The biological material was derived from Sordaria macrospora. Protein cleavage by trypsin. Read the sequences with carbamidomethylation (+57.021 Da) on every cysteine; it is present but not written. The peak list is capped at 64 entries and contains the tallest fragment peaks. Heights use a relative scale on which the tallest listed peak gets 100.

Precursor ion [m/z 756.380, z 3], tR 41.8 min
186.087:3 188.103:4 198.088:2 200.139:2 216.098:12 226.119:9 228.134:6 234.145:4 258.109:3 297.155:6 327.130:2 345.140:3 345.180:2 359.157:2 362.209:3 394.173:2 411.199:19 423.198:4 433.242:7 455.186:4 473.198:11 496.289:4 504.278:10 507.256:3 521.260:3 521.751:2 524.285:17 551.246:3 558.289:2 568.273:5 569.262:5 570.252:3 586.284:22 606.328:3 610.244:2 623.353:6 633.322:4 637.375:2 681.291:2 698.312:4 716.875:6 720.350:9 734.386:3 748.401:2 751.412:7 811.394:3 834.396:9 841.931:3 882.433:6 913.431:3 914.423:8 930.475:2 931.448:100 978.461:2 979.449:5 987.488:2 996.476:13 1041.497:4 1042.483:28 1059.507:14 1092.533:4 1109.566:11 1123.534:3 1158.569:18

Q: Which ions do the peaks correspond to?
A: 931.448 -> y(9); 1042.483 -> y(10)-NH3; 586.284 -> b(5); 411.199 -> internal PQAN; 1158.569 -> y(11); 524.285 -> internal PQANI; 1059.507 -> y(10); 996.476 -> b(9); 216.098 -> b(2); 473.198 -> b(4); 1109.566 -> b(10); 504.278 -> y(5); 720.350 -> y(7); 226.119 -> internal PQ; 834.396 -> y(8); 914.423 -> y(9)-NH3; 433.242 -> y(4); 882.433 -> b(8); 297.155 -> internal PQA; 228.134 -> internal NI; 623.353 -> internal PQANIV; 569.262 -> b(5)-NH3; 979.449 -> b(9)-NH3; 568.273 -> b(5)-H2O; 633.322 -> y(6); 234.145 -> y(2); 455.186 -> b(4)-H2O; 1041.497 -> y(10)-H2O; 1092.533 -> b(10)-NH3; 188.103 -> a(2); 570.252 -> internal PNSEAA; 811.394 -> b(7); 186.087 -> internal AN; 258.109 -> internal EQ; 913.431 -> y(9)-H2O; 345.140 -> b(3); 558.289 -> a(5); 359.157 -> internal TEQ; 200.139 -> internal NI-CO; 327.130 -> b(3)-H2O; 198.088 -> b(2)-H2O; 978.461 -> b(9)-H2O; 345.180 -> y(3)-NH3

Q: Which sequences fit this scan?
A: {"NTEQLPQANIVQPNSEAAQSK": "99%"}

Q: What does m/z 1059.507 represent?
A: The ion y(10) gives the peak at m/z 1059.507; it corresponds to the last 10 residues (QPNSEAAQSK), charge 1+.

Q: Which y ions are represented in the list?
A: y2, y4, y5, y6, y7, y8, y9, y10 and y11.

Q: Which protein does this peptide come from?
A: BTB domain-containing protein (SMACR_07310, A0A8S8ZHR1), residues 1348 to 1368.

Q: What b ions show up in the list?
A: b2, b3, b4, b5, b7, b8, b9 and b10.